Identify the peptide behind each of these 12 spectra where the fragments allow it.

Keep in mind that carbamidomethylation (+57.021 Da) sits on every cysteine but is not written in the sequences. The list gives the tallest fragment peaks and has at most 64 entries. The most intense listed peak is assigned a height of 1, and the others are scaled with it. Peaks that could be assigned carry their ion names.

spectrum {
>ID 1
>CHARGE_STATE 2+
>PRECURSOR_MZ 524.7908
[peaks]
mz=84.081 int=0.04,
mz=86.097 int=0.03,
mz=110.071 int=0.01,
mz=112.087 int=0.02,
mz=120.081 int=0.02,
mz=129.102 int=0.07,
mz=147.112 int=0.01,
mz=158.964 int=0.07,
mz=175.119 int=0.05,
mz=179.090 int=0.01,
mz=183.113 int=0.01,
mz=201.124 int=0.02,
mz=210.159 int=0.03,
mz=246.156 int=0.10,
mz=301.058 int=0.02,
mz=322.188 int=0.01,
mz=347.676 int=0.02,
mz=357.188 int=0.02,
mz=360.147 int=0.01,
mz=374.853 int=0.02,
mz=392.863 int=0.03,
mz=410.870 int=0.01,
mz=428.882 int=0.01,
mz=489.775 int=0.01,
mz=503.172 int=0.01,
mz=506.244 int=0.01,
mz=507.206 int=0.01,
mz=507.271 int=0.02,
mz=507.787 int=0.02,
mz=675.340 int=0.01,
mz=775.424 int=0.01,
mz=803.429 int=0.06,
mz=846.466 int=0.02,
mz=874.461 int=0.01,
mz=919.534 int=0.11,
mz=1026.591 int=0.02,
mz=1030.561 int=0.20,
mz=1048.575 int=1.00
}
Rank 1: unidentified

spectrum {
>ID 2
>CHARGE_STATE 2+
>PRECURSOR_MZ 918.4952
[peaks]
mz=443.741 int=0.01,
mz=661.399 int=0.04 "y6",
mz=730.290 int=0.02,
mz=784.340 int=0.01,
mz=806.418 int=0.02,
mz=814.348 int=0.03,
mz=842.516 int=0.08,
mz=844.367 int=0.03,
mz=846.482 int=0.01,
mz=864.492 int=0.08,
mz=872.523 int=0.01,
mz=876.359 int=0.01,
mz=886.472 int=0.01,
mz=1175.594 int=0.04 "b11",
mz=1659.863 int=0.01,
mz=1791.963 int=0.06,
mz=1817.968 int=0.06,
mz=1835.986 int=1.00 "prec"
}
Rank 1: LTNTPPTLTVDKSTVAR + a sodium ion in place of a proton (+21.982 Da) (site open)
Confidence: 40%
Could also be: other (60%)

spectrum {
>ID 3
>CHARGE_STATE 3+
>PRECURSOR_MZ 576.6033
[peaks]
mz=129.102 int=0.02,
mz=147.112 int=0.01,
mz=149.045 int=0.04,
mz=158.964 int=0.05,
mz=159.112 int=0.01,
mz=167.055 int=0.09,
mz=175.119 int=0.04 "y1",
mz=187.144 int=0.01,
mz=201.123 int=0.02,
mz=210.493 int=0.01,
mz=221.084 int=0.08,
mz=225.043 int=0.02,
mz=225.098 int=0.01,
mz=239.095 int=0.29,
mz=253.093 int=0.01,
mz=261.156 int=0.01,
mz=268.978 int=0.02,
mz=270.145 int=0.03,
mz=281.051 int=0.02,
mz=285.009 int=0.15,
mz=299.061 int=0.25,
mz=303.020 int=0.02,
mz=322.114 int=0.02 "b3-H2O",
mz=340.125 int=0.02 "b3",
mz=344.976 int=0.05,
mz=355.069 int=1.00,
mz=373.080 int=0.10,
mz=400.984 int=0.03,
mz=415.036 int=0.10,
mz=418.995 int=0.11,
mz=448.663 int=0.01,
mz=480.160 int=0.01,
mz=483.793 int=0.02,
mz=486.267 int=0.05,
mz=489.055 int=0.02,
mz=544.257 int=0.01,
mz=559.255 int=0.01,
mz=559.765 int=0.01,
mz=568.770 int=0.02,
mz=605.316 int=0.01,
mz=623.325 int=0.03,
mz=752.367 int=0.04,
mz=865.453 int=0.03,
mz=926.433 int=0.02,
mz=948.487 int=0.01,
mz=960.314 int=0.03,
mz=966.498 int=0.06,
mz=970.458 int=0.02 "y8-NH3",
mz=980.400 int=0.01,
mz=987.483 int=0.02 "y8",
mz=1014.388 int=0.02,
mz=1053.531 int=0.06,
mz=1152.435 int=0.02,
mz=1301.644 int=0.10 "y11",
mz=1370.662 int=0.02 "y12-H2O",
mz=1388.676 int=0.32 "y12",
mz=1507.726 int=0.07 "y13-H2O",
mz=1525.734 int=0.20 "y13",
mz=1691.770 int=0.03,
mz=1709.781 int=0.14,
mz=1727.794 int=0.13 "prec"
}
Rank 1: SDHSSNLPSRDEVER
Confidence: 75%
Could also be: other (25%)

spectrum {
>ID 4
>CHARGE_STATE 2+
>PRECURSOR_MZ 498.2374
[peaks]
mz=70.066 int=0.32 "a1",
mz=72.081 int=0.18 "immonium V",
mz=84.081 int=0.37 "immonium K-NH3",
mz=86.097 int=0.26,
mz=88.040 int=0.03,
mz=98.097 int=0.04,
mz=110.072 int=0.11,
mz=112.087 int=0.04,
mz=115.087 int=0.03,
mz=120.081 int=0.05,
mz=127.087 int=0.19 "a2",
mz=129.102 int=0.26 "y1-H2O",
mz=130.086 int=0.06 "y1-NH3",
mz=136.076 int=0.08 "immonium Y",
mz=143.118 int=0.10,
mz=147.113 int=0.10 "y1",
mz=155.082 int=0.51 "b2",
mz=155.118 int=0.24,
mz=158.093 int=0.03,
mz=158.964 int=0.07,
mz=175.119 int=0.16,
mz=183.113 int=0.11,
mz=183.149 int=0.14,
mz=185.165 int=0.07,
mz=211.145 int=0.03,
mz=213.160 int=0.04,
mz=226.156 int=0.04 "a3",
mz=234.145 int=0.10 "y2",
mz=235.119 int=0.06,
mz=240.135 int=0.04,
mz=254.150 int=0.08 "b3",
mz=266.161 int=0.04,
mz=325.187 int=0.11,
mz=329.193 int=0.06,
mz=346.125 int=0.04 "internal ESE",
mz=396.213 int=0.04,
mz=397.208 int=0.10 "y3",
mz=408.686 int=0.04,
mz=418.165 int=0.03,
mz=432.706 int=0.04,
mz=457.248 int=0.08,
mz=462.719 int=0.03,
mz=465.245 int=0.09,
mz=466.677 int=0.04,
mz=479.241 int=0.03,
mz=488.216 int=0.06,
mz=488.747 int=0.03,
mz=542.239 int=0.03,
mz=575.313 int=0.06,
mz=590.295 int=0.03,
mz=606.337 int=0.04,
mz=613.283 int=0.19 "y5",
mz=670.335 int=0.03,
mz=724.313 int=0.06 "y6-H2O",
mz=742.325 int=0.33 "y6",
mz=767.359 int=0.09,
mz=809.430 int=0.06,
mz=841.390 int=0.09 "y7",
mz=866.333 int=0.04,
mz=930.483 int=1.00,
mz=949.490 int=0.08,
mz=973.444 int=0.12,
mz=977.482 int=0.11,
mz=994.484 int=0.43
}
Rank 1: [Delta:H(2)C(2)]-AGVESEYSK
Confidence: 75%
Could also be: other (25%)

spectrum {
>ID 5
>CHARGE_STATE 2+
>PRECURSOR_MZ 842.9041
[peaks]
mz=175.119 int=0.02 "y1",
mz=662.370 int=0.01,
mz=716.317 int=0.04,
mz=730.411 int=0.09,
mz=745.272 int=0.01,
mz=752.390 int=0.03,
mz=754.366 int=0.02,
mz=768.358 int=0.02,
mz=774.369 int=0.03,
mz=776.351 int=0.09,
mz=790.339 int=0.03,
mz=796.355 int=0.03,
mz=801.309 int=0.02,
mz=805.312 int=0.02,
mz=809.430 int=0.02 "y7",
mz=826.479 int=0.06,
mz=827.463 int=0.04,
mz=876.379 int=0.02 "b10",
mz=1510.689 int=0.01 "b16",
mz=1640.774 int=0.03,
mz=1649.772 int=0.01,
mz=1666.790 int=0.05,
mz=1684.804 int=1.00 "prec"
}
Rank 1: AQGPGGTVGEPHTAVER plus a sodium ion in place of a proton (+21.982 Da), site not determined
Confidence: 40%
Could also be: other (60%)

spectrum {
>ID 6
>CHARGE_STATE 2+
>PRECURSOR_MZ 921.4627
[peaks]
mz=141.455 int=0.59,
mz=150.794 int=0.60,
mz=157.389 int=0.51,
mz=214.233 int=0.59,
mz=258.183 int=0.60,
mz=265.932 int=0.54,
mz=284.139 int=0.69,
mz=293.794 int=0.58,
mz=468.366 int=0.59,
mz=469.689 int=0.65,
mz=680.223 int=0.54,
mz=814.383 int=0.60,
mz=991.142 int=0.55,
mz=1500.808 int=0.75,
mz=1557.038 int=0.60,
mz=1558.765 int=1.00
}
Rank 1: unknown

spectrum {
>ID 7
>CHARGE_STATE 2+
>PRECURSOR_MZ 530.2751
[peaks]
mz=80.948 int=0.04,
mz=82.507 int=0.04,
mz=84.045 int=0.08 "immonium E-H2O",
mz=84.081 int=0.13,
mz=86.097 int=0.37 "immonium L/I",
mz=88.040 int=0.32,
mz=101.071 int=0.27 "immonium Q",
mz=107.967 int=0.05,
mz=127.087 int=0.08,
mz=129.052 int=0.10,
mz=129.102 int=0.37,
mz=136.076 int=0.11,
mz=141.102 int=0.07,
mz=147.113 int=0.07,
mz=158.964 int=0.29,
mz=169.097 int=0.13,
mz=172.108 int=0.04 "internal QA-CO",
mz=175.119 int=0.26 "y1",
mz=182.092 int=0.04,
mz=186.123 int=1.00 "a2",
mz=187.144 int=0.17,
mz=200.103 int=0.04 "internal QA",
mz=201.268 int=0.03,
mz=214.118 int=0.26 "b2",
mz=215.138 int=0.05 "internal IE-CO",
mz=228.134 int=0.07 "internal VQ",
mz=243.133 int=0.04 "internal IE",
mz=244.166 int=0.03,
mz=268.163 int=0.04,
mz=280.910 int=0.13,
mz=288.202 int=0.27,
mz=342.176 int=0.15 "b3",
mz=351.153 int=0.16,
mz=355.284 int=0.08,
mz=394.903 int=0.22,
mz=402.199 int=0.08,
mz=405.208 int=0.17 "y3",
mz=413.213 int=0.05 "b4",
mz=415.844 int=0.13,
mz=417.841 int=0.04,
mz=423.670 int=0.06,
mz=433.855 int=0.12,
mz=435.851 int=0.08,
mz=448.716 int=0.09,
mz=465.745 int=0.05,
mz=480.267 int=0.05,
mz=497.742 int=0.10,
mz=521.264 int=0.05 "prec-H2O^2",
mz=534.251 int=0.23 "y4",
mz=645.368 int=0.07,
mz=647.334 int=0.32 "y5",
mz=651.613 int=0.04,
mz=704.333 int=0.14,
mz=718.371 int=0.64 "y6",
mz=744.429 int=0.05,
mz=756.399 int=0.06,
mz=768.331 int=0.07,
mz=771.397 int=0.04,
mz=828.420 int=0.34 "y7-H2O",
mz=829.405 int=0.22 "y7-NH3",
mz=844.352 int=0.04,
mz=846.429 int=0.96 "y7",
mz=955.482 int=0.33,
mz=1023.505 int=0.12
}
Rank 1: NVQAIETER
Confidence: 99%
Chemical formula: C43H74N14O17
Organism: Candidatus Nitrosocaldus
Specificity: one end was not made by the enzyme

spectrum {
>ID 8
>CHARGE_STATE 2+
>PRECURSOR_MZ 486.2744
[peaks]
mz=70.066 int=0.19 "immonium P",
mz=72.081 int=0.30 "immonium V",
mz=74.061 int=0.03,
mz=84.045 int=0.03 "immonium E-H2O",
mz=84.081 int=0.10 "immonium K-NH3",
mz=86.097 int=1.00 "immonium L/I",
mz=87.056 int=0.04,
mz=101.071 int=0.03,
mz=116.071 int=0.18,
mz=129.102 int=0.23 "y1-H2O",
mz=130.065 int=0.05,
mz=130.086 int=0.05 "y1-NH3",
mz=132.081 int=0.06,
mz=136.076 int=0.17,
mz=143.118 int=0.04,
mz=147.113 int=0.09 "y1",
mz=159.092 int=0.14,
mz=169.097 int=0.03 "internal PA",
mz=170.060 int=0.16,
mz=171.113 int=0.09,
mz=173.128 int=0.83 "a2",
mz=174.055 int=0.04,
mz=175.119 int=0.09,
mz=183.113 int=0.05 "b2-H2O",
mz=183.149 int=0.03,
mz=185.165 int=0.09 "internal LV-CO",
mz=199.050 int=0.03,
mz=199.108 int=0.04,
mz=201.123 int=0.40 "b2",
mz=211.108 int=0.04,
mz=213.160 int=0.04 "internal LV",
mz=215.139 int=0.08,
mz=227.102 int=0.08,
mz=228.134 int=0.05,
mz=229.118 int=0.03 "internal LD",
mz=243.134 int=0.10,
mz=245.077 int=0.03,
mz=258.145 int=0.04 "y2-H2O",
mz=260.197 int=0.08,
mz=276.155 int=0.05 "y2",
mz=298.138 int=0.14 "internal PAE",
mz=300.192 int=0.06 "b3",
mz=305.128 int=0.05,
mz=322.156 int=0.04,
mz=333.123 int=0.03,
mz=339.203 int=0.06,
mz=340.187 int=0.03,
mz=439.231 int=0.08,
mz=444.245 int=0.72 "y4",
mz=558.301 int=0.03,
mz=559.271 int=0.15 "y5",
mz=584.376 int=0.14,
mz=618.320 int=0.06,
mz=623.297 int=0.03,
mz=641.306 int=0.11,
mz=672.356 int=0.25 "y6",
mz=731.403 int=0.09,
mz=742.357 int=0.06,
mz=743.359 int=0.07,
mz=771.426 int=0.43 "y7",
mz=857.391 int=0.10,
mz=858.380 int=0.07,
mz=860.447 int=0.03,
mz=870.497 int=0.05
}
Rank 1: SLVLDPAEK
Confidence: 99%
Chemical formula: C43H74N10O15
Organism: Candidatus Nitrosocaldus
Specificity: one end was not made by the enzyme

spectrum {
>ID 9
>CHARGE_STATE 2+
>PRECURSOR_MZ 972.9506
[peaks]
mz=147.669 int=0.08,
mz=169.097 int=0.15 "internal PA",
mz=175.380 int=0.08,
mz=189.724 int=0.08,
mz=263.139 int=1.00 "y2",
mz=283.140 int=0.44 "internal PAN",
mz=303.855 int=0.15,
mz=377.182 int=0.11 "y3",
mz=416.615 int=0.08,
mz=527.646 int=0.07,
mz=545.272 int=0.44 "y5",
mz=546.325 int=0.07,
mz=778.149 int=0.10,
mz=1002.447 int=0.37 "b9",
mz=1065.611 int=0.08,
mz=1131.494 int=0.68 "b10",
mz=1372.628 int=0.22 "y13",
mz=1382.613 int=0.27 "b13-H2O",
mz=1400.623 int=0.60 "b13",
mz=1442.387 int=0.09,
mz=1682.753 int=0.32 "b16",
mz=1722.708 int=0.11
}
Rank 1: VDSDRTNVDEPATPANPF
Confidence: 90%
Chemical formula: C82H125N23O32
Organism: Candidatus Nitrosocaldus
Specificity: one end was not made by the enzyme

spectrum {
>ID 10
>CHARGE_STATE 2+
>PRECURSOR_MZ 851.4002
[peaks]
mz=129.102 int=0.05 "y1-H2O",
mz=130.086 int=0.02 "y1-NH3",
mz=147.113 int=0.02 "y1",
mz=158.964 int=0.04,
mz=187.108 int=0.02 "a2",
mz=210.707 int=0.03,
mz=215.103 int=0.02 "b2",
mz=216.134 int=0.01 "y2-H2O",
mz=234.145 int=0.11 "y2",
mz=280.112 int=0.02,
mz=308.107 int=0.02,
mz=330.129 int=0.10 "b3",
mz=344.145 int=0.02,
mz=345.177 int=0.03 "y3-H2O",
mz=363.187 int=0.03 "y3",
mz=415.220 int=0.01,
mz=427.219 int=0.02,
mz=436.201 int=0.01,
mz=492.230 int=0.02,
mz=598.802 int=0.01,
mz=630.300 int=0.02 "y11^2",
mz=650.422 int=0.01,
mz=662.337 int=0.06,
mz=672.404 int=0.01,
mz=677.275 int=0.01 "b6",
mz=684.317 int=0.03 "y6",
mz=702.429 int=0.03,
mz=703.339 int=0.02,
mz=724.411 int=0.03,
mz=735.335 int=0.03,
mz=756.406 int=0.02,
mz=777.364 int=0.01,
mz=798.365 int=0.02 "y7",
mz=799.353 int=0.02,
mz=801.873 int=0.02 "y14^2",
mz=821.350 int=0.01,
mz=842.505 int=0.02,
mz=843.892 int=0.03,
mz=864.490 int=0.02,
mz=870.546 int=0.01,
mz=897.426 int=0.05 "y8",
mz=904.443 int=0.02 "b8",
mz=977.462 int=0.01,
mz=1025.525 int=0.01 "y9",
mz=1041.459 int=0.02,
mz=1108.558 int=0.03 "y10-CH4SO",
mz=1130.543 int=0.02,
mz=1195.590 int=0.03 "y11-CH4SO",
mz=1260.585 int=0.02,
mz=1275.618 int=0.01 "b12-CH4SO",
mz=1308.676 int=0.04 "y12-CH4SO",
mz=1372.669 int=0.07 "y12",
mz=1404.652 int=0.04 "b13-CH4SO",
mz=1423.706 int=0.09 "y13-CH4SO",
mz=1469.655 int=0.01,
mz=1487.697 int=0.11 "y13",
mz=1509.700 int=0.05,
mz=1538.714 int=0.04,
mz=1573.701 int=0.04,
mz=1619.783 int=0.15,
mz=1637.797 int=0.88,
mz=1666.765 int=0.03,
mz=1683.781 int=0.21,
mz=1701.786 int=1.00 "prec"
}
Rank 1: VDDLSM[Oxidation]KVNGLEESK, carrying a sodium ion in place of a proton (+21.982 Da) at an undetermined site
Confidence: 90%
Organism: Candidatus Nitrosocaldus

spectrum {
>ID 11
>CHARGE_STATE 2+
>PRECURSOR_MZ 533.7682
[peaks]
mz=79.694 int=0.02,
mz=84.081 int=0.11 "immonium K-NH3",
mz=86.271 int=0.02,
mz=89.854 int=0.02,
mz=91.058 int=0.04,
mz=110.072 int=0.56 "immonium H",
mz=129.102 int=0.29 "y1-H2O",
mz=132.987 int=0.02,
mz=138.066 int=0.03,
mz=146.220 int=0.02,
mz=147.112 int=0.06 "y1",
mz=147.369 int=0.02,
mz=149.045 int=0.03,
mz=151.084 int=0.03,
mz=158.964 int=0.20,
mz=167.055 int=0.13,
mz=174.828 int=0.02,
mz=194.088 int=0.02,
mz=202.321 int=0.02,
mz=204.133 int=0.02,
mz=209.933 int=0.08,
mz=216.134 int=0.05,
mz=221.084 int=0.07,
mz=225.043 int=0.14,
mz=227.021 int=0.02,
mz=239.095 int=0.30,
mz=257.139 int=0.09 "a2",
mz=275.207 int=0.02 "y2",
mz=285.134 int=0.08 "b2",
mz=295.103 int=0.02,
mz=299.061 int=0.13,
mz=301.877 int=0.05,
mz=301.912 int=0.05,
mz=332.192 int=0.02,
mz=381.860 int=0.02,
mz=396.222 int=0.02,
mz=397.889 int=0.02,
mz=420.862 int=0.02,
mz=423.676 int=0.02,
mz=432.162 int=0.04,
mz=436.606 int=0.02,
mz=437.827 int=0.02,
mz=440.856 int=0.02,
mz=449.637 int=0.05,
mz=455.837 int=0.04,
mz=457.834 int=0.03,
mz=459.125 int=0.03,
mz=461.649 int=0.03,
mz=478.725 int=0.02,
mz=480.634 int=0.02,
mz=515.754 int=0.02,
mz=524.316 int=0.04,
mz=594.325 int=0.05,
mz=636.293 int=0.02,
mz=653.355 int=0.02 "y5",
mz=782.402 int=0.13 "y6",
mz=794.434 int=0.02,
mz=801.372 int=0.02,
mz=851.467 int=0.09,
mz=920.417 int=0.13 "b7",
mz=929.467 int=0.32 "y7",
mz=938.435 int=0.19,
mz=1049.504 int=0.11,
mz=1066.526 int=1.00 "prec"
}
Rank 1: HFEELNKK with a sodium ion in place of a proton (+21.982 Da) (unlocalised)
Confidence: 90%
Organism: Candidatus Nitrosocaldus

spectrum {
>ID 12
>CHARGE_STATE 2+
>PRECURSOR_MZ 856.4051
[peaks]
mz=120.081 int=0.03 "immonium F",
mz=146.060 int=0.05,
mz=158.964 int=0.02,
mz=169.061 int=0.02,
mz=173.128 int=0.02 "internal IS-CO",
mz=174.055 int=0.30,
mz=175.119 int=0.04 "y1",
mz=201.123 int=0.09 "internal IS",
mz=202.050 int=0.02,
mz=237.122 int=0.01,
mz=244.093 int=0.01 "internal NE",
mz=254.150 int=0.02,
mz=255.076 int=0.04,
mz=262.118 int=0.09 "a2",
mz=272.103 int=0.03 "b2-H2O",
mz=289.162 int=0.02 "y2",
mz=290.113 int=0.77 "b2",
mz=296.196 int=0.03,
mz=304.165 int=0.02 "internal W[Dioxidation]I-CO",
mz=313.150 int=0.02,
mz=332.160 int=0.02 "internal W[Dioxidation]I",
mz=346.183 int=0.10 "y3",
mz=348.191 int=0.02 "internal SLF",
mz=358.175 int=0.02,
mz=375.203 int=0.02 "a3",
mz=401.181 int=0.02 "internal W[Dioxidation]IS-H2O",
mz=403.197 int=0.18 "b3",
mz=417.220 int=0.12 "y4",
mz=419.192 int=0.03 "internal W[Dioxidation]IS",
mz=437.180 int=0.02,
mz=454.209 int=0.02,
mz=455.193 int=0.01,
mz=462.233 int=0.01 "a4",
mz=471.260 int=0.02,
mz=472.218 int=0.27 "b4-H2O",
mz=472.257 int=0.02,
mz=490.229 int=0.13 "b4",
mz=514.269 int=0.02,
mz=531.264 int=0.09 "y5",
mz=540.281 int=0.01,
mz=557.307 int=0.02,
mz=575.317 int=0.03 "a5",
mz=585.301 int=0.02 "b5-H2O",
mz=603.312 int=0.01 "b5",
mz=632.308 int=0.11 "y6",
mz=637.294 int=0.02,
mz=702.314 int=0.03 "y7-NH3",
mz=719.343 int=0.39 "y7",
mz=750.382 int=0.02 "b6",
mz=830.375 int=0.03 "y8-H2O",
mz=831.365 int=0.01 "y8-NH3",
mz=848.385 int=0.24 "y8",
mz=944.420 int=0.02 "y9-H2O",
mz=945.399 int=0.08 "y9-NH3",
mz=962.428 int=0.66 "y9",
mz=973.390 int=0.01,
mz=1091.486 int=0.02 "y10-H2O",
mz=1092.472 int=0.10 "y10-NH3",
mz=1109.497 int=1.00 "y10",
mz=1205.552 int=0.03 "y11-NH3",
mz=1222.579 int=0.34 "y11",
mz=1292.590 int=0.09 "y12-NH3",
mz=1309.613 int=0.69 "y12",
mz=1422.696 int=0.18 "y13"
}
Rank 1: AW[Dioxidation]ISLFNESTNAGNR
Confidence: 90%
Chemical formula: C73H110N22O26
Organism: Candidatus Nitrosocaldus

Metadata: Source species: Candidatus Nitrosocaldus cavascurensis. The study investigates the subunit composition of the archaeal ammonia monooxygenase (AMO) complex using blue-native PAGE complexome profiling of membrane protein complexes. This dataset covers the thermophilic ammonia-oxidizing archaeon Nitrosocaldus cavascurensis, grown as a bioreactor batch culture; selected gel bands from one membrane preparation were analysed by mass spectrometry. Digestion was done with trypsin. What were the spectra measured on? Q Exactive HF. These are deconvoluted peaks, so an ion of higher charge, the precursor included, can appear at its 1+ m/z.